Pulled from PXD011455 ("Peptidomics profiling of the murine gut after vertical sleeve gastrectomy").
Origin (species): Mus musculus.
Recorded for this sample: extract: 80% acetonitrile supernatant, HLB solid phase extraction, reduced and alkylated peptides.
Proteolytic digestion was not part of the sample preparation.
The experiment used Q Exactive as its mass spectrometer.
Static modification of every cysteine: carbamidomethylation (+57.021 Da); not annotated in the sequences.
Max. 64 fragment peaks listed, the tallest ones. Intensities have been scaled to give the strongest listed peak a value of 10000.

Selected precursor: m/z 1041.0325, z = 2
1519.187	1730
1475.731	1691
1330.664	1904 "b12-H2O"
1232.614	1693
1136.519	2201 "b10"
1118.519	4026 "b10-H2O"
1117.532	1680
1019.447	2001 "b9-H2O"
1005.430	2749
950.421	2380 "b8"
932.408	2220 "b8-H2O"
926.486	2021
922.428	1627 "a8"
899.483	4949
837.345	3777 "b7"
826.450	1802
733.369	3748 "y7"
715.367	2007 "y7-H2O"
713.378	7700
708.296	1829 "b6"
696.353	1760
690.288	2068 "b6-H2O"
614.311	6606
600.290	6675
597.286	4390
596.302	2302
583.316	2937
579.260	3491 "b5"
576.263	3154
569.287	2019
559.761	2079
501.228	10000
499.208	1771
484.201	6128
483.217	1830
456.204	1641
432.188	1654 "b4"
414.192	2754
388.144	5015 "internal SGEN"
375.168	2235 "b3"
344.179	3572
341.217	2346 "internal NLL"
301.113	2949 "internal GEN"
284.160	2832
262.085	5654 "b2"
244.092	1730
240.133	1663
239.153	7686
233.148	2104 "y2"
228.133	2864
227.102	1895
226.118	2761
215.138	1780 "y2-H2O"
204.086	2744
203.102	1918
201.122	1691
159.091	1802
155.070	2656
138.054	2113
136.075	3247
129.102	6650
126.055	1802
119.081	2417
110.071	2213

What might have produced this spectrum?
TCLGFEELSVLVSGENLLT
Confidence: almost certain, 99%

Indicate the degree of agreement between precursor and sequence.
Since the calculated m/z is 1041.0272, the error works out to +5.1 ppm.

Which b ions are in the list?
b2, b3, b4, b5, b6, b7, b8 and b10.

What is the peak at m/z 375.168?
m/z 375.168 is assigned as b3, that is, the first 3 residues (TCL), charge 1+.